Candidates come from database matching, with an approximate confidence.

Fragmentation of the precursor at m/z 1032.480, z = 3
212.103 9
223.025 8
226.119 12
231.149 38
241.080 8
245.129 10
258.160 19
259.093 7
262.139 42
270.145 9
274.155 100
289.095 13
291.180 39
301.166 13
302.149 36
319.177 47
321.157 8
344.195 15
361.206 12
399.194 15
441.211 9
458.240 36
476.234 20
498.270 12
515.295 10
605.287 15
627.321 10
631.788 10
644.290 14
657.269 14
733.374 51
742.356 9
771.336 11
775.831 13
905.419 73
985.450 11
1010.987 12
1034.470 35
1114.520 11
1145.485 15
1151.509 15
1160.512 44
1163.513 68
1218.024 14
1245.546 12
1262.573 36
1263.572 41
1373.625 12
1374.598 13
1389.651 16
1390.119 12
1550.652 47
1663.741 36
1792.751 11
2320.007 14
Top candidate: [Carbamyl]-KFPVFNPATEEELC[Carbamidomethyl]QVEEGDKEDVDK
Chance of being right: 0.99
Mods: carbamylation on the N-terminus and carbamidomethylation on C14
Chemical formula: C133H203N33O50S
Calculated monoisotopic mass: 3094.4077 Da
Residues whose order the peaks leave open: K1-F2, P3-V4, F5-N6, P7-E12, C14-Q15, G19-D20, D25-K26
Fragment assignments: 905.42 = y8; 1163.51 = y10; 733.37 = y6; 1550.65 = y13; 319.18 = b2; 1160.51 = y20^2; 262.14 = y2; 1263.57 = y11 isotope; 291.18 = a2; 302.15 = b2-17; 1663.74 = y14; 458.24 = internal PVFN; 1262.57 = y11; 1034.47 = y9; 476.23 = y4; 605.29 = y5; 1145.49 = y10-18; 1151.51 = y20-18^2; 344.20 = internal FPV; 657.27 = internal PATEEE; 2320.01 = y20; 289.10 = internal C[Carbamidomethyl]Q; 301.17 = b2-18; 775.83 = y13^2; 1373.63 = y12-17; 361.21 = y3; 498.27 = b4-17; 1245.55 = y11-17; 245.13 = internal FP; 631.79 = y11^2; 515.30 = b4; 212.10 = internal NP; 270.15 = internal PAT; 241.08 = internal EE-18; 259.09 = internal EE

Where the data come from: The analysed material came from Homo sapiens. Conditions of this sample: material: lung tissue; clinical group: lung squamous cell carcinoma tumor; method: label-free LC-MS/MS, Q Exactive, basic reversed-phase fractionation; fraction: bRPLC fraction 07. Digestion protease: trypsin. The experiment used HCD for fragmentation.